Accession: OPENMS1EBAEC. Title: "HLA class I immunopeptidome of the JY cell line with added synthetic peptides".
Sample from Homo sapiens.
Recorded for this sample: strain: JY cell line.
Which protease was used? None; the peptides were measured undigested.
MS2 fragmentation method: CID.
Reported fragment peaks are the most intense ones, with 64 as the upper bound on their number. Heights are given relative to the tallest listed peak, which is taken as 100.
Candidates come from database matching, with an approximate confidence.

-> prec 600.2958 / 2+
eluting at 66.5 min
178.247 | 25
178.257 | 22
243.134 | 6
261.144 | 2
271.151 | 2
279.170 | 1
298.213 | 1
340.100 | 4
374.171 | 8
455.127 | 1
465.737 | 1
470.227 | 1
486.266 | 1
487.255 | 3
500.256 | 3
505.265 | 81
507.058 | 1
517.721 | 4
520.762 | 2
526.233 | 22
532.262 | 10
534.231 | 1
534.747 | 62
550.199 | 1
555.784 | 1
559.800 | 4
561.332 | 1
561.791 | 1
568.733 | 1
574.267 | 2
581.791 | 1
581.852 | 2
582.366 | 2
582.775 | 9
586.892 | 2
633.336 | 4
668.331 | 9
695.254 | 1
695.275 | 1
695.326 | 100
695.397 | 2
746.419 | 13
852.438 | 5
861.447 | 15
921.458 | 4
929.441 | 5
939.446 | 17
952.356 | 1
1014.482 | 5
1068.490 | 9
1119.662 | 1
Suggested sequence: NRFNYPFEL
Confidence: almost certain
Mods: none; Elemental formula: C57H78N14O15; Mass error: -0.1 ppm; Explained intensity: 69%; Backbone bonds with an ion: 5 of 8; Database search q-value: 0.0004; Taxon: Homo sapiens
Peak annotations:
243.134  y2-H2O
261.144  y2
271.151  b2
374.171  internal-PFE
470.227  b7++
487.255  y4-H2O
505.265  y4
526.233  b8-NH3++
532.262  b4
534.747  b8++
668.331  y5
695.326  b5
929.441  y7
939.446  b7
1068.490  b8